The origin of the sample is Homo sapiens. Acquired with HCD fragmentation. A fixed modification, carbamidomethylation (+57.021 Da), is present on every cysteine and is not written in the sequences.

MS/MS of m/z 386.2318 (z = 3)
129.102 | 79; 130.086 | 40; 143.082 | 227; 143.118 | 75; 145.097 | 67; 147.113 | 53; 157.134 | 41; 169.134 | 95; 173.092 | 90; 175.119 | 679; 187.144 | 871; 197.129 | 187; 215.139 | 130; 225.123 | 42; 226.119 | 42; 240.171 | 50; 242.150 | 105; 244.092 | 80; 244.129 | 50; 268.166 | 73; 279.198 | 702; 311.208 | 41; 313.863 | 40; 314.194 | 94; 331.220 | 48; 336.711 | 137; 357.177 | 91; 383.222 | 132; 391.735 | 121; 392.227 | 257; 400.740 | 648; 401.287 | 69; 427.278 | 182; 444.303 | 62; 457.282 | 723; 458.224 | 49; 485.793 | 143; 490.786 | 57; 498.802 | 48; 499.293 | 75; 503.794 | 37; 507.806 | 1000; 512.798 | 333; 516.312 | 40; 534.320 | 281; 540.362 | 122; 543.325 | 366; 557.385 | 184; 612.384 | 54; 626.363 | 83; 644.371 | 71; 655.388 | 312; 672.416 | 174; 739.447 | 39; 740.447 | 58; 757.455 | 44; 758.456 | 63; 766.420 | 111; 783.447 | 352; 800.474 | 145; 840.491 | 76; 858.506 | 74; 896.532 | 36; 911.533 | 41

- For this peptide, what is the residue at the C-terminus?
  Arginine, R.

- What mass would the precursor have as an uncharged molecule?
  1155.674 Da, calculated as (m/z − 1.00728) × 3.

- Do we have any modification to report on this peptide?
  No, none.

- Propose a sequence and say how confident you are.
  AATLQDIIRR 99%

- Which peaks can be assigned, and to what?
  507.81 [y8^2]; 187.14 [internal-TL-28]; 457.28 [y7^2]; 279.20 [y4^2]; 175.12 [y1]; 400.74 [y6^2]; 543.33 [y9^2]; 783.45 [y6-17]; 655.39 [y5-17]; 534.32 [y9-18^2]; 392.23 [y6-17^2]; 143.08 [b2]; 197.13 [internal-TL-18]; 557.39 [y4]; 427.28 [y3-17]; 672.42 [y5]; 800.47 [y6]; 336.71 [y5^2]; 215.14 [internal-TL]; 540.36 [y4-17]; 391.74 [y6-18^2]; 242.15 [internal-LQ]; 314.19 [y2-17]; 357.18 [internal-LQD]; 173.09 [internal-AT]; 244.09 [internal-QD]; 499.29 [y8-17^2]; 145.10 [internal-AT-28]; 444.30 [y3]; 244.13 [b3]; 458.22 [internal-TLQD]; 498.80 [y8-18^2]; 331.22 [y2]; 226.12 [b3-18]; 896.53 [y7-17]

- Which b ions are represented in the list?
  b2 and b3.

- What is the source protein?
  Glycogen phosphorylase, brain form (PYGB, P11216), residues 302 to 311; the same sequence is also encoded elsewhere (other genes: 2).

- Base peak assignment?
  mz=507.806; ion=y8^2; description=the last 8 residues (TLQDIIRR), charge 2+